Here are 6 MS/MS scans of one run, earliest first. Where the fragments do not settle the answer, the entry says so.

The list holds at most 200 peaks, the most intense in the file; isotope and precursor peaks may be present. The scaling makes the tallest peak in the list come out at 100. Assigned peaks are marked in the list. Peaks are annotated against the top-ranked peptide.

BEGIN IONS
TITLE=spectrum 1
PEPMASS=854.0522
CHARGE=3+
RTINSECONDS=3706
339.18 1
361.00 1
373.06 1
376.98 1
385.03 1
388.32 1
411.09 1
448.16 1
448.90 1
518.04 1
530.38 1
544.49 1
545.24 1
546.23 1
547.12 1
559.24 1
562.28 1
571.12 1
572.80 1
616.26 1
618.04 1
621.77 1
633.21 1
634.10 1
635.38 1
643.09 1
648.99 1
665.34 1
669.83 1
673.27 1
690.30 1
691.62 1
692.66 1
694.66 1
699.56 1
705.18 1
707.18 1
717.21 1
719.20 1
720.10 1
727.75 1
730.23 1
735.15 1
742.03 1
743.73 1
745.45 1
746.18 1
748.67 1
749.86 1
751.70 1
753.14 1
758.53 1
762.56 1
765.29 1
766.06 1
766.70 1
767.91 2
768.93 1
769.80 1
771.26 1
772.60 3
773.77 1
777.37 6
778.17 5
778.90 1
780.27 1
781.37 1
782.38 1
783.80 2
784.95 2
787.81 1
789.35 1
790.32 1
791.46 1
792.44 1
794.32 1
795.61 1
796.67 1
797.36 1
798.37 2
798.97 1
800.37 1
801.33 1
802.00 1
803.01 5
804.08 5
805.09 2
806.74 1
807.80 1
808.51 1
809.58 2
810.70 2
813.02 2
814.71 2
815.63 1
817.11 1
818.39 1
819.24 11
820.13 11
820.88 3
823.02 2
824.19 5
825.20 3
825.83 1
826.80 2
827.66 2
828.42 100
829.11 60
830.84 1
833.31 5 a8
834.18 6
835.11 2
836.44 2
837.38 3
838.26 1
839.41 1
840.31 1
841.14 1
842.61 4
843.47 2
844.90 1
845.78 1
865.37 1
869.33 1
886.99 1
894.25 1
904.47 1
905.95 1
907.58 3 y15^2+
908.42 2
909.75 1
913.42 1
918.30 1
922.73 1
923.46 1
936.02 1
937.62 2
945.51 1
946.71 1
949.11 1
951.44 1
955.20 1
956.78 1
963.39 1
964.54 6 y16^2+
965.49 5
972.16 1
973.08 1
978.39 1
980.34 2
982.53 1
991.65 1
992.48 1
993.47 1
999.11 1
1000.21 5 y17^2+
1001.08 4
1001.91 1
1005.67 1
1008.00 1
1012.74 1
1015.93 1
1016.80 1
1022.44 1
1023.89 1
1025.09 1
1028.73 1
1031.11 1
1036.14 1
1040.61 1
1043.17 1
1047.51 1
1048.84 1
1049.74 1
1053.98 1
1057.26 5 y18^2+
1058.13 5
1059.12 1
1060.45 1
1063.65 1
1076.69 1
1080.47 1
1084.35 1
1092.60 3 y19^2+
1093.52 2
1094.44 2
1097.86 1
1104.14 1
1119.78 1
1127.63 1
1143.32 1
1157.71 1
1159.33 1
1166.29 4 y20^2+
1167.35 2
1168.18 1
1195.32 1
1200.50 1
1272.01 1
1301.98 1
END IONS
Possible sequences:
1) [Carbamidomethyl]-GDFANANNFDNTYGQVSEDLRR (0.30)
2) GD[Carbamidomethyl]FANANNFDNTYGQVSEDLRR (0.10)

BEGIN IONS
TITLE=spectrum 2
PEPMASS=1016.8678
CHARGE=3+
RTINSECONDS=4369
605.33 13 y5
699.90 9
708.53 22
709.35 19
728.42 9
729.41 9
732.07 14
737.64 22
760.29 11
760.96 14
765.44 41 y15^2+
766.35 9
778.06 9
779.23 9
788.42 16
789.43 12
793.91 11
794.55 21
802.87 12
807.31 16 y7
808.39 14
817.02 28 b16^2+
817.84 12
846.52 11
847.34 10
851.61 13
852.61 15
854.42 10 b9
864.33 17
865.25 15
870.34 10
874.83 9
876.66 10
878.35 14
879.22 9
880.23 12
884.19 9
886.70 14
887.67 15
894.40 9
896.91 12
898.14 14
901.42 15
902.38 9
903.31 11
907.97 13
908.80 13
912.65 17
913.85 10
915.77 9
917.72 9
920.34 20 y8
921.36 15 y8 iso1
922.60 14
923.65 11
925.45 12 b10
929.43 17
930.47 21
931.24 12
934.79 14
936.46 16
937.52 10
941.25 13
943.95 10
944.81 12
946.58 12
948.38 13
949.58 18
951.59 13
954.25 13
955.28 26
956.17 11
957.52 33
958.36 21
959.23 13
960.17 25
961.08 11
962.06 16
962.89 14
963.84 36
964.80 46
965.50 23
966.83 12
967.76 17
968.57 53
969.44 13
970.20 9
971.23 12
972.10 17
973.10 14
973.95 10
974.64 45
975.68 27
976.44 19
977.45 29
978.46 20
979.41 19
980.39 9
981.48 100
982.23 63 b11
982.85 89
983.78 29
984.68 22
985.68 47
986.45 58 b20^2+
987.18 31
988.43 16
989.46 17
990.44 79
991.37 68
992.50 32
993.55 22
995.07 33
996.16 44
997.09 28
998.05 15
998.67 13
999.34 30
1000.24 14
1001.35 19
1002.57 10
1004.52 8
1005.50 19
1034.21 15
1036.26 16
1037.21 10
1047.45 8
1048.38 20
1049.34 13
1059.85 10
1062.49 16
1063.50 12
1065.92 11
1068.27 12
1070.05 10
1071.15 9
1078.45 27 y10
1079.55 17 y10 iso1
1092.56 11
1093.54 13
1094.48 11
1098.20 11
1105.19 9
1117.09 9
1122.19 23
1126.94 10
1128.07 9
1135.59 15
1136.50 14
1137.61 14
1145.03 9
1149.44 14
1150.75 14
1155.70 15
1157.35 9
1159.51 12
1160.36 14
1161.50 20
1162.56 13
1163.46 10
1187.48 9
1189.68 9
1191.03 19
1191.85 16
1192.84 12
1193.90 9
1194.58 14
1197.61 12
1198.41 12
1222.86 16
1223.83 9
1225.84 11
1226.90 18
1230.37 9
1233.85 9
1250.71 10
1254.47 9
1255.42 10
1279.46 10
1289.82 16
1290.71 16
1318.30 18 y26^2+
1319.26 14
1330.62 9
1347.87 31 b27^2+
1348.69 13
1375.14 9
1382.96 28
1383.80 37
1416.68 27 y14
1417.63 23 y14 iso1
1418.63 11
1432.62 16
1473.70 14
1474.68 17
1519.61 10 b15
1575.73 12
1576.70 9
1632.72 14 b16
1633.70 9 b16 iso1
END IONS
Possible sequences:
1) KVADALANAAGH[Carbamidomethyl]LDDLPGALSALSDLHAHK (0.20)
2) KVADALANAAGHLDD[Carbamidomethyl]LPGALSALSDLHAHK (0.15)
3) KVADALANAAGHLD[Carbamidomethyl]DLPGALSALSDLHAHK (0.15)
4) [Carbamidomethyl]-KVADALANAAGHLDDLPGALSALSDLHAHK (0.10)

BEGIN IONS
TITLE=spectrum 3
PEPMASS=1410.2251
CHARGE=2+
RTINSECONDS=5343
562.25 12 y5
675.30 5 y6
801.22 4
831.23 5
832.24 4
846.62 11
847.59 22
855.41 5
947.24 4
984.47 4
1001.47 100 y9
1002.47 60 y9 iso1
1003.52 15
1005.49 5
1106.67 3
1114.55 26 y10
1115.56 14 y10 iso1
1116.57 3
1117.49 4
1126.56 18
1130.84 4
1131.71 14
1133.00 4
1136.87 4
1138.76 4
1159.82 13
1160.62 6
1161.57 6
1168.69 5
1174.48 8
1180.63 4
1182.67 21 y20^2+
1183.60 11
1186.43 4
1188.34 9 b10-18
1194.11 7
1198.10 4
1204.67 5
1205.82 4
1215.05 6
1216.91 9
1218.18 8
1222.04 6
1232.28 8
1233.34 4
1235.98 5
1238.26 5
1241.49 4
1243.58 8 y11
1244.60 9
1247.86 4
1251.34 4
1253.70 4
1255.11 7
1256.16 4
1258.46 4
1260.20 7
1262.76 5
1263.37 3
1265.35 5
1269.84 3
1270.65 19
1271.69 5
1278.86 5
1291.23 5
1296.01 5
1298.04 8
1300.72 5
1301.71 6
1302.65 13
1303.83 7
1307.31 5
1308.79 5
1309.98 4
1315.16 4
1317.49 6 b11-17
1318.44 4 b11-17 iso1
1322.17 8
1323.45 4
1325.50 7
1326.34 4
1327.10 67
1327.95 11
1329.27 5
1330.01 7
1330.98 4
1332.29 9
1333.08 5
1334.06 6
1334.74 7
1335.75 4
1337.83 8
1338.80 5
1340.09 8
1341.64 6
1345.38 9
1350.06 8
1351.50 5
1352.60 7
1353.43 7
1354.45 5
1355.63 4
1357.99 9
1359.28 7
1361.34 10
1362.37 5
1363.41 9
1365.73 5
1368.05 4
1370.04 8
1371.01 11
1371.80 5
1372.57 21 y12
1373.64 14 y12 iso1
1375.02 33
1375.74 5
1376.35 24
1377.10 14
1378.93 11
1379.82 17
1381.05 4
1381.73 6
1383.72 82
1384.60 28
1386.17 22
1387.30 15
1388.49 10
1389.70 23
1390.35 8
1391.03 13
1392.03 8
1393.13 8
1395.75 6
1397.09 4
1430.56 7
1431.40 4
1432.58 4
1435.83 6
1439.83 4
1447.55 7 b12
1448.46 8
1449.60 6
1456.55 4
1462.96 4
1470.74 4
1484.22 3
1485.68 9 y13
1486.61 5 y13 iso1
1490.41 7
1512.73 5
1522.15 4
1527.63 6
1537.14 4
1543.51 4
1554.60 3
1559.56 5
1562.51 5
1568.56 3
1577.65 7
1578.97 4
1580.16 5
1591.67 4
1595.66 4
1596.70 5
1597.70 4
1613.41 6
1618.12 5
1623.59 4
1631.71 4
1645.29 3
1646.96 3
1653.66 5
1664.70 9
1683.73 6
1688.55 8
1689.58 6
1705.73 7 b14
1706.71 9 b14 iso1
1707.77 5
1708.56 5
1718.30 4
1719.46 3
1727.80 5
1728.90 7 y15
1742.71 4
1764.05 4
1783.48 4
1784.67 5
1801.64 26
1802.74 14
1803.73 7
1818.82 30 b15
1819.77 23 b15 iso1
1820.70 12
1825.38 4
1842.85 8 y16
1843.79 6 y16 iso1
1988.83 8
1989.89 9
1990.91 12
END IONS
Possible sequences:
1) NLEVLNFFNN[Deamidated]QIEELPTQISSLQK (0.55)
2) NLEVLNFFNNQ[Deamidated]IEELPTQISSLQK (0.30)
3) NLEVLNFFN[Deamidated]NQIEELPTQISSLQK (0.10)

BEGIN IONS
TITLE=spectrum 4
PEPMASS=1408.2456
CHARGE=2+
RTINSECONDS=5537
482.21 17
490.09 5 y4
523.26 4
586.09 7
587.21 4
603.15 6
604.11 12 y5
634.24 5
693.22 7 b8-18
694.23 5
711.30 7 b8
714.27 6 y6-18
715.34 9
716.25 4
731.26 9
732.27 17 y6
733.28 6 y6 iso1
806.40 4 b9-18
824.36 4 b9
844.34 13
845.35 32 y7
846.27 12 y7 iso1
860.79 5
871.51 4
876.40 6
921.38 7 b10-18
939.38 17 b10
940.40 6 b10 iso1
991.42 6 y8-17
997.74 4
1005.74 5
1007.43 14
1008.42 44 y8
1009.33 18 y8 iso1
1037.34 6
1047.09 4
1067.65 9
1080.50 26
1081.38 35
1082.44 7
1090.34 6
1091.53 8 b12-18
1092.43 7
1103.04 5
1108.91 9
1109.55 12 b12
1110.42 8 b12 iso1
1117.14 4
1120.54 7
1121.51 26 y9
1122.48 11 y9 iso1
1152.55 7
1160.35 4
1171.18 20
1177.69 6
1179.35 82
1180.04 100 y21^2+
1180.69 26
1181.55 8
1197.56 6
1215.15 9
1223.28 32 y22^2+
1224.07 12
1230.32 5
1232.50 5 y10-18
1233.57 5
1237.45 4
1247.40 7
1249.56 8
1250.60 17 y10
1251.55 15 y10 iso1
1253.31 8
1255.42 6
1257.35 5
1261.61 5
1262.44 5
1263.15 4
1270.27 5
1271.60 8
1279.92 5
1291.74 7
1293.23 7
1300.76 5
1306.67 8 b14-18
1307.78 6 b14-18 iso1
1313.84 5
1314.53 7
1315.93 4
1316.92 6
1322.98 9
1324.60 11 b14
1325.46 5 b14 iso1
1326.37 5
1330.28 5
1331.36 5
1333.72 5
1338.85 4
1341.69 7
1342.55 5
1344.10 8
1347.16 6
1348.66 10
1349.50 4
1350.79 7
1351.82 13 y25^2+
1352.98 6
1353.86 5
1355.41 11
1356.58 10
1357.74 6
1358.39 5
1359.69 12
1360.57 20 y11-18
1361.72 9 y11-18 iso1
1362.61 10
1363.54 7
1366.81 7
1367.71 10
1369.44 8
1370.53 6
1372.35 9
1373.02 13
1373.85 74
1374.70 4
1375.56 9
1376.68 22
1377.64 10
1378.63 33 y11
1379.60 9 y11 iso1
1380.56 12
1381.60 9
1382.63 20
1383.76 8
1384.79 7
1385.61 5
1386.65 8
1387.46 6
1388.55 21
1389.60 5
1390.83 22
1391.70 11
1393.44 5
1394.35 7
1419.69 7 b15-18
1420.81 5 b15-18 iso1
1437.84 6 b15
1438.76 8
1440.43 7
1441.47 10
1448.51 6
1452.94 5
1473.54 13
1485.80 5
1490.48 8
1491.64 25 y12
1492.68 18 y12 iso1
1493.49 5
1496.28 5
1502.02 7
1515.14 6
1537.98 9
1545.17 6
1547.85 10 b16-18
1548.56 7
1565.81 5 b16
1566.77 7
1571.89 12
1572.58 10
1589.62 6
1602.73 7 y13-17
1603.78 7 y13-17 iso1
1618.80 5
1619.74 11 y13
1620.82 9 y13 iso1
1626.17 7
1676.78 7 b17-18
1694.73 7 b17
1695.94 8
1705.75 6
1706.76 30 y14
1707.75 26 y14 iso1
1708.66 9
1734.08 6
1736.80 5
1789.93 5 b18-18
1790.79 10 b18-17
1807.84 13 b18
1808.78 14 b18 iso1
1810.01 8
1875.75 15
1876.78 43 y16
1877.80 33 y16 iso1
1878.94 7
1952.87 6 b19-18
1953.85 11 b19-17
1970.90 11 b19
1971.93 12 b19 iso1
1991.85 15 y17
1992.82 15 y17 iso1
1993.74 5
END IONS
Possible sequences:
1) LGSLSPGVLDGLSQLQELYLQNN[Deamidated]DLK (0.45)
2) LGSLSPGVLDGLSQLQELYLQN[Deamidated]NDLK (0.40)
3) LGSLSPGVLDGLSQLQELYLQ[Deamidated]NNDLK (0.05)

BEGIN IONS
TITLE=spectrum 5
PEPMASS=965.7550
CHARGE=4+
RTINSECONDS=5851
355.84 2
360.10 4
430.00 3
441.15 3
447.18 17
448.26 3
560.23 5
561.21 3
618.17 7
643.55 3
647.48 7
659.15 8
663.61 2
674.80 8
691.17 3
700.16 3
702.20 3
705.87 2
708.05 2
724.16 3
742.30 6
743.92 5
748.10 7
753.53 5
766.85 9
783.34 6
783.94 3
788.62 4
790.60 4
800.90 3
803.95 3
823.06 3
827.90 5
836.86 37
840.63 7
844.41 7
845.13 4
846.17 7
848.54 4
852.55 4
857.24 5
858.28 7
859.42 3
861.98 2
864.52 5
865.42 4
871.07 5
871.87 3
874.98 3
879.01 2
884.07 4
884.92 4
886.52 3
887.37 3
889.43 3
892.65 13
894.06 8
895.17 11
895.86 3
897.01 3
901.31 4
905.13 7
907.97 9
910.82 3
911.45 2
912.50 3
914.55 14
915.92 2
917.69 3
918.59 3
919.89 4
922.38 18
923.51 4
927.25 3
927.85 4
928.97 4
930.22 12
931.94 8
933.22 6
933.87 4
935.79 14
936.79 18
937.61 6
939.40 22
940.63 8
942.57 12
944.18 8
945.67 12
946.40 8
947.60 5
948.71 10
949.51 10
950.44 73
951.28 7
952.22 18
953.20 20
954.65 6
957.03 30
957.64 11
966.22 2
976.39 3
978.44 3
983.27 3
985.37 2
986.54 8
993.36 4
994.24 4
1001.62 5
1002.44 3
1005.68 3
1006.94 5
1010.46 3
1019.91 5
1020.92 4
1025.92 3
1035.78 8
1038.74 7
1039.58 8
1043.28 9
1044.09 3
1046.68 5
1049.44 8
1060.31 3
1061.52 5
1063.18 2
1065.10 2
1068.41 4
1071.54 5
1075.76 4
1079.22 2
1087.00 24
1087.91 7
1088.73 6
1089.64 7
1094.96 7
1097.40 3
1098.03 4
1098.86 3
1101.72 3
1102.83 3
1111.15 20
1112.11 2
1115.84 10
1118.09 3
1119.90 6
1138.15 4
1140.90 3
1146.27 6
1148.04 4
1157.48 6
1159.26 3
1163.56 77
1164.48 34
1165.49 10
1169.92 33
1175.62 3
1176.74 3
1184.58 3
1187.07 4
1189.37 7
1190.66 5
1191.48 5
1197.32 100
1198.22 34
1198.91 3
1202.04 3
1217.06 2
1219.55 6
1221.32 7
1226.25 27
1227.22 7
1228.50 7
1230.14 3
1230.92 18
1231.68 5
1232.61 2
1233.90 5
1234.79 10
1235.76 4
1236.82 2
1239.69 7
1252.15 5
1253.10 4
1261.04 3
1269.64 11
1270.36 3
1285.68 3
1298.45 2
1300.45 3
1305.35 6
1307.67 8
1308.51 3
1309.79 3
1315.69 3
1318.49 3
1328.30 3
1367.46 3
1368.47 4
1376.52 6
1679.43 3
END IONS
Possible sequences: unassigned

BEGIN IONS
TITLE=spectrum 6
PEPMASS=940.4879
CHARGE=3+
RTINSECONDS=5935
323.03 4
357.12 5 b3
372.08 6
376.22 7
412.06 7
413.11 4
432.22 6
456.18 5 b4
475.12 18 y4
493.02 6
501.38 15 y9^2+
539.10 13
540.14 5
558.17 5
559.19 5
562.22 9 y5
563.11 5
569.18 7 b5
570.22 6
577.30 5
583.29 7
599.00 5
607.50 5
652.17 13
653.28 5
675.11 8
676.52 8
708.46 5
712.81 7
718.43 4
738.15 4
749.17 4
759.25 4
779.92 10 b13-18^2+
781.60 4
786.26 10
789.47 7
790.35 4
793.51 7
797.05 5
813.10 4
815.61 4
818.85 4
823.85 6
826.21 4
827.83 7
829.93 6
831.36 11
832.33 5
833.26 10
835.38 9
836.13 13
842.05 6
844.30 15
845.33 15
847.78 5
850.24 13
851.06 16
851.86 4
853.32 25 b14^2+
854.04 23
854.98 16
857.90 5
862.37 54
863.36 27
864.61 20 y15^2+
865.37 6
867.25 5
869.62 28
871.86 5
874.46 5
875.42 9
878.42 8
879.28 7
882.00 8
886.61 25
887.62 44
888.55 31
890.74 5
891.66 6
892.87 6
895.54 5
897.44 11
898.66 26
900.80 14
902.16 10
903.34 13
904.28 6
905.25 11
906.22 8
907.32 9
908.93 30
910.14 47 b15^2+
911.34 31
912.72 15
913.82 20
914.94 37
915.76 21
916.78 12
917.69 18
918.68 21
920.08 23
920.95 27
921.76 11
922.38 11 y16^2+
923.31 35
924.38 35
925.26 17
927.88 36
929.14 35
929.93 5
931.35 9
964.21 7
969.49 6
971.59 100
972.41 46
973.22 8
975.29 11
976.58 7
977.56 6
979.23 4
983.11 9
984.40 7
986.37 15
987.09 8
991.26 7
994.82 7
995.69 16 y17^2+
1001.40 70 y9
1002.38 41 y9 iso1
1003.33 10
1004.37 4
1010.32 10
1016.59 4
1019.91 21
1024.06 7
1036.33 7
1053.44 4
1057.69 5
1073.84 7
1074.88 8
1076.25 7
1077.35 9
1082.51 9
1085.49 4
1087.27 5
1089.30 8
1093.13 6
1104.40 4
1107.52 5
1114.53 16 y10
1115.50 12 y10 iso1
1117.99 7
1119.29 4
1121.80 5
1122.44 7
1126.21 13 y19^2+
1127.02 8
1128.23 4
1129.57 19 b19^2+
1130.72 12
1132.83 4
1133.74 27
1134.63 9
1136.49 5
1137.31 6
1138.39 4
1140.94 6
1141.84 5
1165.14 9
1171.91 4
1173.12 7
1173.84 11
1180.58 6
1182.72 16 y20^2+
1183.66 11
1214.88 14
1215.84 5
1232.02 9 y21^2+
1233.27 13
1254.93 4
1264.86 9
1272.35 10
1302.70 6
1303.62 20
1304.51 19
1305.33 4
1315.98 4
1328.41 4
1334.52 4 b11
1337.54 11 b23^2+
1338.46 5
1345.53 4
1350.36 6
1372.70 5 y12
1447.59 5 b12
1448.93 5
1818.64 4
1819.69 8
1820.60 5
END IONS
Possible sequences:
1) NLEVLNFFN[Deamidated]NQIEELPTQISSLQK (0.30)
2) NLEVLN[Deamidated]FFNNQIEELPTQISSLQK (0.25)
3) NLEVLNFFNN[Deamidated]QIEELPTQISSLQK (0.20)
4) NLEVLNFFNNQ[Deamidated]IEELPTQISSLQK (0.15)

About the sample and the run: Protease: trypsin. Frag. method: CID. Fragment m/z values are accurate only to about 0.5.